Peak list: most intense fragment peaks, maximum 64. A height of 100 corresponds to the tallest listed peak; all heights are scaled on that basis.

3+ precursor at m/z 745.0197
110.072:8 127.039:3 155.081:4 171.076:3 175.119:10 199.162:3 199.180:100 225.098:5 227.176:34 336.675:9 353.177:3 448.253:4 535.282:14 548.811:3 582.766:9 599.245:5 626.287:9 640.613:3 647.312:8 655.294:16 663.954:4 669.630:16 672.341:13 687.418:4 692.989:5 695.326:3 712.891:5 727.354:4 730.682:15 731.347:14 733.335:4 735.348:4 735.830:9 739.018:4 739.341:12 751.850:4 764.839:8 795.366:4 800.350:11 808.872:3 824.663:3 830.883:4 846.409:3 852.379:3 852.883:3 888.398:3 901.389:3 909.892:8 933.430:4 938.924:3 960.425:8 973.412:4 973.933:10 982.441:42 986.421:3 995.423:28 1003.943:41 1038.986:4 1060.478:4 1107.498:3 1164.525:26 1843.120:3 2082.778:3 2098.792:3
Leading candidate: LLSTDASHSR[+0.9840]GSSSSSHSSSVR
Est. probability: 0.90
Not ruled out: none found
Explained intensity: 61%
Protein: Collagen alpha-1(XVII) chain (COL17A1, Q9UMD9)
Position in protein: 1281-1302
Species: Homo sapiens
Order not shown by the fragments: A6-R10, S19-V21
Identified fragments: y1+ +R 175.119, y4+ +SSV 448.253, y5+ +S 535.282, y6+ +H 672.341, y6++ 336.675, y8+ +SS 846.409, y9+ +S 933.430, y11+ +SS 1107.498, y12+ +G 1164.525, y12++ 582.766, y17++ 852.379, y18++ +D 909.892, y19++ +T 960.425, y20++ +S 1003.943, y20+++ 669.630, y21++ +L 1060.478, b2+ +LL 227.176, y15-NH3++ 764.839, y18-NH3++ 901.389, y20-NH3++ 995.423, a2+ 199.180, prec-H2O+++ 739.018, prec-NH3+++ 739.341, internal SH 225.098, imm H 110.072, y17++ isotope 852.883

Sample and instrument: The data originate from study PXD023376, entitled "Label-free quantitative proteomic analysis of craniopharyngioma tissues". The sample originates from Homo sapiens. Experimental condition: material: tumor tissue; clinical group: adamantinomatous craniopharyngioma. Protease: trypsin. Fragmentation by HCD; spectra measured on Q Exactive Plus.